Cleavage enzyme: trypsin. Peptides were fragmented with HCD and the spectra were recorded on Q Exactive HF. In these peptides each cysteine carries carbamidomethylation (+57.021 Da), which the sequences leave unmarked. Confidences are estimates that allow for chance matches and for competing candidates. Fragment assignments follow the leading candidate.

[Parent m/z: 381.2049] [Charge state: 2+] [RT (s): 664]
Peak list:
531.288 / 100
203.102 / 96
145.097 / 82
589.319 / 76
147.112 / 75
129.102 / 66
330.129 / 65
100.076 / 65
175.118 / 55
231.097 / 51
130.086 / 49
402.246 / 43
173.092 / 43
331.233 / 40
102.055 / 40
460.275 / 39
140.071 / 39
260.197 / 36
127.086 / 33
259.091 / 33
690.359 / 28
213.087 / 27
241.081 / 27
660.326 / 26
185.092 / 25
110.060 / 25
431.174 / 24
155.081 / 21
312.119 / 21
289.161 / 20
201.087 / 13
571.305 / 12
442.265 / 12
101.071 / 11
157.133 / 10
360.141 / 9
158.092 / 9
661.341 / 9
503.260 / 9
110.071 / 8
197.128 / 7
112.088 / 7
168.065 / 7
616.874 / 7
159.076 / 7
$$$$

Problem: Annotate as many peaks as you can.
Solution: 147.112 = y1 +K | 260.197 = y2 +I | 331.233 = y3 +A | 460.275 = y4 +E | 589.319 = y5 +E | 690.359 = y6 +T | 173.092 = b2 +AT | 431.174 = b4 +EE | 129.102 = y1-18 | 130.086 = y1-17 | 442.265 = y4-18 | 571.305 = y5-18 | 155.081 = b2-18 | 145.097 = a2 | 312.119 = int. EEA-18 | 330.129 = int. EEA | 360.141 = int. TEE | 102.055 = imm. E

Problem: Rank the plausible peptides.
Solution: {"ATEEAIK": "98%"}

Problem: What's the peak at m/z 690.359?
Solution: The peak at m/z 690.359 is the ion y6, which here means the last 6 residues (TEEAIK), charge 1+.

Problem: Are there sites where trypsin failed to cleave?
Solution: None were missed.